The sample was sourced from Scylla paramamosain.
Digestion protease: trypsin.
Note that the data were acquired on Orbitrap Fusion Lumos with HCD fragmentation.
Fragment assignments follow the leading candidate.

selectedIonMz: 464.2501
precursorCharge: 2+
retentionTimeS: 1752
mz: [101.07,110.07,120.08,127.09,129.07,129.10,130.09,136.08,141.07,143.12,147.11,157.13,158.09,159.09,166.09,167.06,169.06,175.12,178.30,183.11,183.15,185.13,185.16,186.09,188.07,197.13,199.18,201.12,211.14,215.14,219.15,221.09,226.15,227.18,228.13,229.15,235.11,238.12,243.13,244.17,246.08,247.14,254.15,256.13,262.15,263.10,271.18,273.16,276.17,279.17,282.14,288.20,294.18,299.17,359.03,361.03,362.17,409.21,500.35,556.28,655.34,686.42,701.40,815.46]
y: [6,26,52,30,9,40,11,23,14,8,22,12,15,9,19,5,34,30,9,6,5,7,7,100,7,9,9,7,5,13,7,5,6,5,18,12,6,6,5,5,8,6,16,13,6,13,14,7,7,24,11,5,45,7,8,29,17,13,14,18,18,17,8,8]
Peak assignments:
mz,ion
147.11,y1
294.18,y2
409.21,y3
556.28,y4
655.34,y5
273.16,b2
129.10,y1-H2O
130.09,y1-NH3
276.17,y2-H2O
256.13,b2-NH3
362.17,internal-VFD
120.08,Imm-F
Peptide call: TK[Carbamyl]VFDFK
Match confidence: 85%
Other contenders: anything else - 15%
Formula: C44H66N10O12 | Monoisotopic mass: 926.4862 Da | Precursor error: -0.6 ppm | Backbone bonds with an ion: 5 of 6 | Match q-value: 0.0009 | Measured neutral mass: 926.486 Da | Residues the ladder does not order: T1-K2